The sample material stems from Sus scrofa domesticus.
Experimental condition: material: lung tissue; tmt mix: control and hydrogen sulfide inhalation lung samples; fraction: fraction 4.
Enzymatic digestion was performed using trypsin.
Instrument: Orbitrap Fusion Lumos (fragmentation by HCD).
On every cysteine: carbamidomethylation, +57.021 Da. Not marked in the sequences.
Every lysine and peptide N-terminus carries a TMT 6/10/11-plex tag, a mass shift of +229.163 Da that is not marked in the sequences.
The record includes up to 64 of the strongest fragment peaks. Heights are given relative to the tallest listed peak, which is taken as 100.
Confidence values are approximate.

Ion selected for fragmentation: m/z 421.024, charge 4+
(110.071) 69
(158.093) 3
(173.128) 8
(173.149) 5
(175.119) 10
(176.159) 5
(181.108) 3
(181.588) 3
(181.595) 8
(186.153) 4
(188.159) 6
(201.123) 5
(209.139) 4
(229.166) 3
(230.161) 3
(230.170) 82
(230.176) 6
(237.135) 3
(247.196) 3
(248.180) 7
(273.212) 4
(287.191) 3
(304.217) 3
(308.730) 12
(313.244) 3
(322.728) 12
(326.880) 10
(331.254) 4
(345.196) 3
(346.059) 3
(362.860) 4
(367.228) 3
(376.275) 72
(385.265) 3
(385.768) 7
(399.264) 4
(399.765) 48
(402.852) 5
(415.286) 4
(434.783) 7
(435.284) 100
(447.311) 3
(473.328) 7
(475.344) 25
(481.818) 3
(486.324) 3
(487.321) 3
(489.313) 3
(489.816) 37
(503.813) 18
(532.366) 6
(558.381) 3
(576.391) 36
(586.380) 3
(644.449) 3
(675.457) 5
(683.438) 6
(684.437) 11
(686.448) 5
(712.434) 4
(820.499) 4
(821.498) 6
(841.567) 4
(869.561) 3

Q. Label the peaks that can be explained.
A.
y1: 376.28
y2: 475.34
y3: 576.39
y4: 675.46
b1: 287.19
b2: 644.45
b2 2+: 322.73
b4 2+: 399.77
b5: 869.56
b5 2+: 435.28
b6 2+: 503.81
y3-H2O: 558.38
a5: 841.57
internal VT-CO: 173.13
internal VT: 201.12
internal HV-CO: 209.14
internal HV: 237.14
imm H: 110.07
intact tag: 230.17

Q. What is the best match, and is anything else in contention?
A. GKPGAHVTVK
Posterior probability: 0.99
Other possibilities: none

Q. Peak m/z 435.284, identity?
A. It is b5 2+ at m/z 435.284: the first 5 residues (GKPGA), charge 2+.

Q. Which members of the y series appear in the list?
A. y1, y2, y3 and y4.

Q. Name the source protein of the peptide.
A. Heterogeneous nuclear ribonucleoproteins A2/B1 (HNRNPA2B1, A0A8D1R1L4), residues 103 to 112; the same sequence is also encoded elsewhere (other genes: 10).